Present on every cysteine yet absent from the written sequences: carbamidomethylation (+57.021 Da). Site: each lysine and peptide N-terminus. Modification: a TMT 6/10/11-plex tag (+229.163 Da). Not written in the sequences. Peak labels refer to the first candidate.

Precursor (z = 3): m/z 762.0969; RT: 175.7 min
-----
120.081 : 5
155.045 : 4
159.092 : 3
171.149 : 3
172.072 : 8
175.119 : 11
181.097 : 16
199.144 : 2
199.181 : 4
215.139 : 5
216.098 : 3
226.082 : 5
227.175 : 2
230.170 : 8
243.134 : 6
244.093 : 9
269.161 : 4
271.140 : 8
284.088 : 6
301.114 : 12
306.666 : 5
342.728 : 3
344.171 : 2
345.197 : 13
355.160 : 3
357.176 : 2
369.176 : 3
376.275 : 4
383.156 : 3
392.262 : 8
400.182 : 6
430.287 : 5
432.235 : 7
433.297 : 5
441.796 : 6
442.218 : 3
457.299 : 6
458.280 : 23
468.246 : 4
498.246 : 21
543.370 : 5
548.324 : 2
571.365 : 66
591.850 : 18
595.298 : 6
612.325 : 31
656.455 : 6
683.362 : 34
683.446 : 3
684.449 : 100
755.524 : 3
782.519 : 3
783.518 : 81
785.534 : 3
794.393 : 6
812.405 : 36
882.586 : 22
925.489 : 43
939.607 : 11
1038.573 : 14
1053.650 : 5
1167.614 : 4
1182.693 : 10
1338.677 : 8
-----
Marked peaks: 175.119: y1 +R | 432.235: y3 +AW | 345.197: b1 +D | 458.280: b2 +I | 571.365: b3 +L | 684.449: b4 +I | 783.518: b5 +V | 882.586: b6 +V | 939.607: b7 +G | 1053.650: b8 +N | 1182.693: b9 +E | 344.171: y2-NH3 | 612.325: y5-CH4SO | 683.362: y6-CH4SO | 812.405: y7-CH4SO | 925.489: y8-CH4SO | 1038.573: y9-CH4SO | 1167.614: y10-CH4SO | 1338.677: y12-CH4SO | 430.287: a2 | 543.370: a3 | 656.455: a4 | 755.524: a5 | 171.149: internal VV-CO | 172.072: internal GN | 199.144: internal VV | 199.181: internal IL-CO | 215.139: internal EI-CO | 216.098: internal NE-CO | 226.082: internal NE-H2O | 227.175: internal IL | 243.134: internal EI | 244.093: internal NE | 271.140: internal VGN | 301.114: internal GNE | 357.176: internal NEI | 400.182: internal VGNE | 159.092: imm. W | 230.170: whole tag
Best match: DILIVVGNEIIEAPM[+15.9949]AWR
Match probability: 0.80
Alternative assignments: DILIVVGNEIIEAP[+15.9949]MAWR (prob. 0.10)
Protein match: Glycine amidinotransferase, mitochondrial (GATM, P50440)
Protein positions: 170-187
Measured neutral mass: 2283.269 Da

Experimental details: Organism(s): Homo sapiens. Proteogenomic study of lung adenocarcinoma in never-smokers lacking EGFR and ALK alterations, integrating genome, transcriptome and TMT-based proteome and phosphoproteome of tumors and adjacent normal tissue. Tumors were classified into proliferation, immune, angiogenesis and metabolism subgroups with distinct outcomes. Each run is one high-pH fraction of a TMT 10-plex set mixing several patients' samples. Sample details: material: lung tissue; clinical group: never-smoker lung adenocarcinoma without EGFR or ALK alteration; extract: tryptic peptides, high-pH reversed-phase fraction, global proteome; fraction: 14. Proteins were subjected to digestion with trypsin. Setup: Q Exactive, HCD.